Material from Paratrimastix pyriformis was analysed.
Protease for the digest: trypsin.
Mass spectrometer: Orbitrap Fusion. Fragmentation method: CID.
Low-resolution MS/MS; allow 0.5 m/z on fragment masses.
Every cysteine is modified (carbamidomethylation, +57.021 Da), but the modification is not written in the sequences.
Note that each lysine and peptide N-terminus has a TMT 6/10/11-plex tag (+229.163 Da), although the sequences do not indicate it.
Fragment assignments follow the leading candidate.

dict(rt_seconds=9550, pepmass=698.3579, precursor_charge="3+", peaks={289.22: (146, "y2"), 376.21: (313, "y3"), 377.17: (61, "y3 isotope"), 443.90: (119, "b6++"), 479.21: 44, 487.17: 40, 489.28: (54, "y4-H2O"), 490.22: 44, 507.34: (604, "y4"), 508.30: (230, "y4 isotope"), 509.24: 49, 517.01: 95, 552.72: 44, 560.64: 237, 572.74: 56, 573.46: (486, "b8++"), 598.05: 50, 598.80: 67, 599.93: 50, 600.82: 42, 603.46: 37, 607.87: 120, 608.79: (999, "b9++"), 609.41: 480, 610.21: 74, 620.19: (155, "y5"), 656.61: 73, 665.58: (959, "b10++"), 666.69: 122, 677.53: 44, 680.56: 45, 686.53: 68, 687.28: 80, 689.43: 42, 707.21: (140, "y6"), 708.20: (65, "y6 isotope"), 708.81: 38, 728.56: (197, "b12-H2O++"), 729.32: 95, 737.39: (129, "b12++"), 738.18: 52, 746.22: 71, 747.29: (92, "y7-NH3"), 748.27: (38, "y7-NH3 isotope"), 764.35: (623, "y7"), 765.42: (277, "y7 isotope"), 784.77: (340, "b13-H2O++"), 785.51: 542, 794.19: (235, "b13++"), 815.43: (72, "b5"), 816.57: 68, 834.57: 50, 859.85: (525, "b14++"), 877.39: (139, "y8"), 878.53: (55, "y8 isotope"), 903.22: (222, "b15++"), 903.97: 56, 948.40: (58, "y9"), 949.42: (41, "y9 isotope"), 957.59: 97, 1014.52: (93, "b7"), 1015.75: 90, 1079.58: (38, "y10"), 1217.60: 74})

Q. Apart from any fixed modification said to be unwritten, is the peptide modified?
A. Negative.

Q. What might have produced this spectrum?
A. LDLEDAQMALGSLMSNR
Confidence: confident
Alternative assignments: none close

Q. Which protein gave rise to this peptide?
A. Dynein heavy chain 8 (PAPYR_5947, A0ABQ8ULL9), residues 1061 to 1077.